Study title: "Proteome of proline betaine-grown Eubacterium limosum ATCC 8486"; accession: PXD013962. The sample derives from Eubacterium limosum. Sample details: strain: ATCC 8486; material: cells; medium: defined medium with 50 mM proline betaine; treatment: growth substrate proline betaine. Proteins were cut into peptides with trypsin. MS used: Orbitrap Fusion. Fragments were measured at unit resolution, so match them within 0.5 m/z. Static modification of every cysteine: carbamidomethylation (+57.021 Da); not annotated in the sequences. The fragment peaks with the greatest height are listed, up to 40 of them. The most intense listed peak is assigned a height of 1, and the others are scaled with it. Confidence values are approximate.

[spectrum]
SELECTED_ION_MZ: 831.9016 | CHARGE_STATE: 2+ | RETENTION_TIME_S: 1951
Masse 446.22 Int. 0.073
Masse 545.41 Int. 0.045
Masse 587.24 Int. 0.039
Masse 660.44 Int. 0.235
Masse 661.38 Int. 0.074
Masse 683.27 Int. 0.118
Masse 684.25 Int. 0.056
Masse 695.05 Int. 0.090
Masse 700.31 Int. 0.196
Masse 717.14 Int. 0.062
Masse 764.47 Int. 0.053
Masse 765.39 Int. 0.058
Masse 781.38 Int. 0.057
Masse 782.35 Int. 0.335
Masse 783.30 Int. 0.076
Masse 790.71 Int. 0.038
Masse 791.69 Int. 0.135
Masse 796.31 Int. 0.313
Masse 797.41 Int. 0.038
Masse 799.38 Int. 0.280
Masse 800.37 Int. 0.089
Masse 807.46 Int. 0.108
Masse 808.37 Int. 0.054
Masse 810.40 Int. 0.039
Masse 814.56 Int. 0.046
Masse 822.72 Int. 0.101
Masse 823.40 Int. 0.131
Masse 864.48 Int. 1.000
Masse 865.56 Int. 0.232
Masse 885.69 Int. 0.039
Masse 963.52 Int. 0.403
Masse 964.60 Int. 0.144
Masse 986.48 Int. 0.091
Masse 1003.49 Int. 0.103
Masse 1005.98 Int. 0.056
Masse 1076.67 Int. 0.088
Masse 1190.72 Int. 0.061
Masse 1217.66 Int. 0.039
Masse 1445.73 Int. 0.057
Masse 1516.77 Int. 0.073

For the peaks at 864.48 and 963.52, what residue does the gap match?
A residue mass of 99.07, that of valine (V), matches the observed gap of 99.04.

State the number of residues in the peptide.
Residue count: 15.

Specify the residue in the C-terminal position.
K, that is, lysine.

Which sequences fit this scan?
DDQNNLVGFDVDLAK
Est. probability: 99%
Runners-up: none

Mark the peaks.
864.48,y8+
963.52,y9+
782.35,b7-NH3+
799.38,b7+
660.44,y6+
865.56,y8+ iso1
700.31,b6+
964.60,y9+ iso1
683.27,b6-NH3+
807.46,y7+
1003.49,b9+
822.72,prec-H2O++
986.48,b9-NH3+
800.37,b7+ iso1
1076.67,y10+
783.30,b7-NH3+ iso1
661.38,y6+ iso1
446.22,y4+
1516.77,b14+
717.14,y13++
1190.72,y11+
765.39,y14-H2O++
1445.73,b13+
781.38,b7-H2O+
684.25,b6-NH3+ iso1
808.37,y7+ iso1
545.41,y5+
587.24,b5+
1217.66,b11+

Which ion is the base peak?
The signal at m/z 864.48 corresponds to y8+, namely the last 8 residues (GFDVDLAK), charge 1+.

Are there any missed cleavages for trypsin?
No site was missed.

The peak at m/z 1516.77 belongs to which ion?
m/z 1516.77 represents b14+, namely the first 14 residues (DDQNNLVGFDVDLA), charge 1+.